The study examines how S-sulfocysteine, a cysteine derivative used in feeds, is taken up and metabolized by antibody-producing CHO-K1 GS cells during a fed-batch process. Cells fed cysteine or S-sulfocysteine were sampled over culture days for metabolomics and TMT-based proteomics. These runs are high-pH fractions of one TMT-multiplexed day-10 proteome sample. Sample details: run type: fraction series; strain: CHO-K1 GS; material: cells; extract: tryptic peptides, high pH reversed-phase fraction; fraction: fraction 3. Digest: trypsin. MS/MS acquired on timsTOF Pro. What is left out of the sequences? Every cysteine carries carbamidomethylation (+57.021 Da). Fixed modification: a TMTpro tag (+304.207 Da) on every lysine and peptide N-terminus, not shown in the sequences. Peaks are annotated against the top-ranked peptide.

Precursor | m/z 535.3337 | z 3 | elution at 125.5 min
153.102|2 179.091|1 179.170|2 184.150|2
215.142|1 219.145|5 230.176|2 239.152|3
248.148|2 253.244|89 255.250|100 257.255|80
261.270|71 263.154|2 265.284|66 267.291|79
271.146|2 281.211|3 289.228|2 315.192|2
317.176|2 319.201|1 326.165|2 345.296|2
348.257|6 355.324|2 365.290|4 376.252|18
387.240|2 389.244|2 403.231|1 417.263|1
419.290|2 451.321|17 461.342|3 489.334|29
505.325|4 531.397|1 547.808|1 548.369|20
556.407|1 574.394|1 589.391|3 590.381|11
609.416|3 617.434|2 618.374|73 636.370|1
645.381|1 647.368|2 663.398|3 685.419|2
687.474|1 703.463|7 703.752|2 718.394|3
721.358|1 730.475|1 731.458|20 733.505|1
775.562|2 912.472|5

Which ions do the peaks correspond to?
451.321 = y(1) +K, 548.369 = y(2) +P, 663.398 = y(3) +D, 376.252 = b(1) +A, 489.334 = b(2) +I, 618.374 = b(3) +E, 731.458 = b(4) +L, 645.381 = y(3)-H2O, 348.257 = a(1), 461.342 = a(2), 590.381 = a(3), 703.463 = a(4)

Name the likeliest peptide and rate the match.
AIELPIDPK 99%

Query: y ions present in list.
y1, y2 and y3.